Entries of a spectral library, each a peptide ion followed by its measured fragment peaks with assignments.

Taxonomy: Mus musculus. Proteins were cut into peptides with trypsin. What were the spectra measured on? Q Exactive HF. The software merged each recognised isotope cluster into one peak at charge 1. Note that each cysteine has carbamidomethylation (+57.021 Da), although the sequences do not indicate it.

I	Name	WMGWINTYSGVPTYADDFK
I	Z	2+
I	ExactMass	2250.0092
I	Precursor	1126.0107
159.091 (22) "immonium W"
178.053 (5)
179.931 (3)
187.086 (4)
199.108 (4) "internal PT"
216.114 (6) "internal GW-CO"
228.097 (9)
228.134 (4) "internal IN"
244.107 (12) "internal GW"
248.068 (5)
262.085 (4)
279.133 (6)
283.141 (5)
290.131 (11) "a2"
294.180 (13) "y2"
300.171 (3) "internal WI"
318.127 (11) "b2"
319.106 (7)
330.125 (4)
345.121 (3)
357.191 (8) "internal GWI"
358.120 (4)
375.149 (33) "b3"
382.171 (4)
401.177 (3)
409.208 (10) "y3"
465.160 (5) "internal YADD"
495.254 (3)
516.206 (7)
523.255 (5)
524.238 (10) "y4"
533.236 (8) "a4"
548.233 (9) "internal PTYAD"
561.229 (6) "b4"
595.272 (15) "y5"
631.262 (3)
663.257 (21) "internal PTYADD"
680.683 (3)
758.330 (15) "y6"
810.334 (5)
854.356 (4)
938.428 (6) "y8-H2O"
956.242 (4)
956.435 (100) "y8"
956.619 (6)
1112.514 (6) "y10"
1199.559 (18) "y11"
1362.625 (8) "y12"
1407.619 (4)
1410.691 (4)
1577.700 (6) "y14"
1578.732 (8)
Probability correct: 99%

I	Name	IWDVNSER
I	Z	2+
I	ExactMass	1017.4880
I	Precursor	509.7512
72.081 (32) "immonium V"
74.060 (3)
84.044 (4) "immonium E-H2O"
84.081 (7)
85.010 (10)
86.096 (100) "immonium L/I"
87.055 (11) "immonium N"
88.039 (4) "immonium D"
92.016 (10)
98.060 (5)
101.071 (3)
110.071 (9)
113.107 (3)
120.080 (13)
126.054 (5)
129.102 (6)
130.065 (4)
130.086 (10)
132.081 (8)
132.101 (4)
133.060 (43)
136.076 (13)
141.102 (52)
147.112 (5)
155.117 (4)
156.076 (4)
159.091 (13) "immonium W"
160.042 (3)
165.101 (4)
166.085 (4)
170.059 (4)
173.128 (4)
175.118 (11) "y1"
176.019 (3)
178.053 (31)
180.048 (9)
183.113 (3)
185.164 (11)
187.086 (9)
187.106 (3)
197.129 (4)
199.180 (3)
201.123 (3)
210.025 (17)
212.020 (7)
212.041 (4)
212.102 (3)
213.159 (4)
227.065 (3)
245.076 (10)
272.175 (18) "a2"
295.012 (3)
300.172 (7) "b2"
391.192 (3) "y3"
411.687 (4)
415.195 (3) "b3"
488.207 (3) "y4-NH3"
505.236 (7) "y4"
604.302 (15) "y5"
719.330 (33) "y6"
882.326 (10)
888.380 (3) "y7-NH3"
905.397 (6) "y7"
919.421 (11)
Probability correct: 99%